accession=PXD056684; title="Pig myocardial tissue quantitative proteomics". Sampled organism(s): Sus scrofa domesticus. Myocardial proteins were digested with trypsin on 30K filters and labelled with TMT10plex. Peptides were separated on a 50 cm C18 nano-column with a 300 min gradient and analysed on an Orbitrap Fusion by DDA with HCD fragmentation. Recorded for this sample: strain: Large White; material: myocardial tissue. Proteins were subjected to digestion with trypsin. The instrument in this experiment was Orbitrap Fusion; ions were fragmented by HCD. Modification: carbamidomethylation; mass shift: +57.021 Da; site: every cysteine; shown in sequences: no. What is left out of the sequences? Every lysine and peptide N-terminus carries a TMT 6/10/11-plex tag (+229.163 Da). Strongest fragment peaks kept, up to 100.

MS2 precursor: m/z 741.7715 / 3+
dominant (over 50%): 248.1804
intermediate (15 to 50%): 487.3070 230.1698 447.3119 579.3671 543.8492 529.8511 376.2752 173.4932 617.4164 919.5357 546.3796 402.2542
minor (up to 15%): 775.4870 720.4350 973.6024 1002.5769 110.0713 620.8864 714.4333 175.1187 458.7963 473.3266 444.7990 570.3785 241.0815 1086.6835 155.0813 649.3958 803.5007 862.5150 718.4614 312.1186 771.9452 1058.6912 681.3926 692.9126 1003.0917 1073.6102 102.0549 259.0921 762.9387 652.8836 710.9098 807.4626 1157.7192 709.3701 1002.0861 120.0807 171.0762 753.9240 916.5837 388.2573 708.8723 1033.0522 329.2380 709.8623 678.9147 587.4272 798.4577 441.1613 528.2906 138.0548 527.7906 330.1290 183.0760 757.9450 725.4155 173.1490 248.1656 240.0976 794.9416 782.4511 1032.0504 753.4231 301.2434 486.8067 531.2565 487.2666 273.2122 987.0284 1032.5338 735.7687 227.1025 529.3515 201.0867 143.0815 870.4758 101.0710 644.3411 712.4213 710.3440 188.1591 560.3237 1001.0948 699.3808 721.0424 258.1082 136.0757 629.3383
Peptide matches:
  KSEIGIAM(+15.99)GSGTAVAK, probability 99%
Molecular formula: C88[13C]12H174N21[15N]3O29S; Monoisotopic mass: 2222.2913 Da; Share of listed intensity explained: 50%; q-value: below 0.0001; Measured neutral mass: 2222.293 Da; Order not fixed by the main ion series: S2-E3
Marked peaks:
y1	376.28
y2	447.31
y3	546.38
y4	617.42
y5	718.46
y6	775.49
y7	862.52
y8	919.54
y13²⁺	710.91
b1	587.43
b3	803.50
b3²⁺	402.25
b4	916.58
b4²⁺	458.80
b5	973.60
b5²⁺	487.31
b6	1086.68
b6²⁺	543.85
b7	1157.72
b7²⁺	579.37
b8²⁺	652.88
b9²⁺	681.39
b11²⁺	753.42
y3-NH3	529.35
y9-CH4SO	1002.58
y10-CH4SO	1073.61
b12-H2O²⁺	794.94
a6	1058.69
precursor-CH4SO³⁺	720.44
precursor-H2O³⁺	735.77
E immonium	102.05
cleaved tag	230.17
b11²⁺ isotope	753.92